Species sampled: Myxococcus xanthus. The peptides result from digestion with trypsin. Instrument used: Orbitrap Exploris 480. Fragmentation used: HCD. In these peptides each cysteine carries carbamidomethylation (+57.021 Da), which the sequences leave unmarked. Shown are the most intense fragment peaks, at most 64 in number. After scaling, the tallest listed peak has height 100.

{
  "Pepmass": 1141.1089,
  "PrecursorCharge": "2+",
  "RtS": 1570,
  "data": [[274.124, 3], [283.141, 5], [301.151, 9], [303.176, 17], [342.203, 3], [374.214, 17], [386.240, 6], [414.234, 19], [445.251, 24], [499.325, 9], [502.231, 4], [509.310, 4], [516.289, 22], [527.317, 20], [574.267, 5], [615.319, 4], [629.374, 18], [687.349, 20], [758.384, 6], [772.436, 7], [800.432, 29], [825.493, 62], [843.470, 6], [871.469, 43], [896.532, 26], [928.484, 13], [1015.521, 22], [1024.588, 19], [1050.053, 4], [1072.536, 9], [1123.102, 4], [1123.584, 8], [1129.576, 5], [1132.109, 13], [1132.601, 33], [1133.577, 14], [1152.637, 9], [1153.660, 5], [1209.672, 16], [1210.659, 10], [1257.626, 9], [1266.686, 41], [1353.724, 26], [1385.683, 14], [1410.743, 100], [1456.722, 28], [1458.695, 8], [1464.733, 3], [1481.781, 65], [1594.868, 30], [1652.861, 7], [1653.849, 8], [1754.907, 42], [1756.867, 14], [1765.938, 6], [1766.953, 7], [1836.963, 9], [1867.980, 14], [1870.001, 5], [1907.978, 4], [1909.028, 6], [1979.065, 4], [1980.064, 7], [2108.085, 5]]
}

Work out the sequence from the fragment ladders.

Precursor record: m/z 1141.1089 | charge 2+ | neutral mass 2280.203 Da.

y ions: C-terminus first, starting mass water plus a proton (19.018):
y ion 303.176: +284.158 = possibly Q + R
y ion 374.214: +71.038 = A
y ion 445.251: +71.037 = A
y ion 516.289: +71.038 = A
y ion 629.374: +113.085 = L/I
y ion 825.493: +196.119 = possibly P + V
y ion 896.532: +71.039 = A
y ion 1024.588: +128.056 = Q
y ion 1152.637: +128.049 = Q
y ion 1209.672: +57.035 = G
y ion 1266.686: +57.014 = G
y ion 1353.724: +87.038 = S
y ion 1410.743: +57.019 = G
y ion 1481.781: +71.038 = A
y ion 1594.868: +113.087 = L/I
y ion 1754.907: +160.039 = C(+57.02)
y ion 1867.980: +113.073 = L/I
Subtract the last y ion from the whole peptide (MH+): 413.23 = an unread stretch

b-ion ladder, read starting at the N-terminus, from a single proton (1.007):
b ion 301.151: +300.144 = an unread stretch
b ion 414.234: +113.083 = L/I
b ion 527.317: +113.083 = L/I
b ion 687.349: +160.032 = C(+57.02)
b ion 800.432: +113.083 = L/I
b ion 871.469: +71.037 = A
b ion 928.484: +57.015 = G
b ion 1015.521: +87.037 = S
b ion 1072.536: +57.015 = G
b ion 1129.576: +57.040 = G
b ion 1257.626: +128.050 = Q
b ion 1385.683: +128.057 = Q
b ion 1456.722: +71.039 = A
b ion 1765.938: +309.216 = an unread stretch
b ion 1836.963: +71.025 = A

Putting the steps together: <300.144>LLCLAGSGGQQA<196.119>LAAA<284.158>. This is not a full sequence. Each L may be isoleucine.

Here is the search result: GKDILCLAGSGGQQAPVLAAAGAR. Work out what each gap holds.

300.144 = GKD (calculated 300.143)
196.119 = PV (calculated 196.121)
284.158 = GAR (calculated 284.160)
The whole peptide comes to 2280.201 Da, against 2280.203 measured.

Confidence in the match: almost certain
Marked peaks:
m/z 274.124: int LC
m/z 283.141: b3-H2O+
m/z 301.151: b3+
m/z 303.176: y3+
m/z 342.203: int DIL
m/z 374.214: y4+
m/z 386.240: a4+
m/z 414.234: b4+
m/z 445.251: y5+
m/z 499.325: a5+
m/z 502.231: int DILC
m/z 509.310: b5-H2O+
m/z 516.289: y6+
m/z 527.317: b5+
m/z 629.374: y7+
m/z 687.349: b6+
m/z 772.436: a7+
m/z 800.432: b7+
m/z 825.493: y9+
m/z 843.470: a8+
m/z 871.469: b8+
m/z 896.532: y10+
m/z 928.484: b9+
m/z 1015.521: b10+
m/z 1024.588: y11+
m/z 1072.536: b11+
m/z 1129.576: b12+
m/z 1132.109: precursor-H2O++
m/z 1132.601: precursor-NH3++
m/z 1152.637: y12+
m/z 1209.672: y13+
m/z 1257.626: b13+
m/z 1266.686: y14+
m/z 1353.724: y15+
m/z 1385.683: b14+
m/z 1410.743: y16+
m/z 1456.722: b15+
m/z 1481.781: y17+
m/z 1594.868: y18+
m/z 1754.907: y19+
m/z 1765.938: b18+
m/z 1766.953: b18+ isotope
m/z 1836.963: b19+
m/z 1867.980: y20+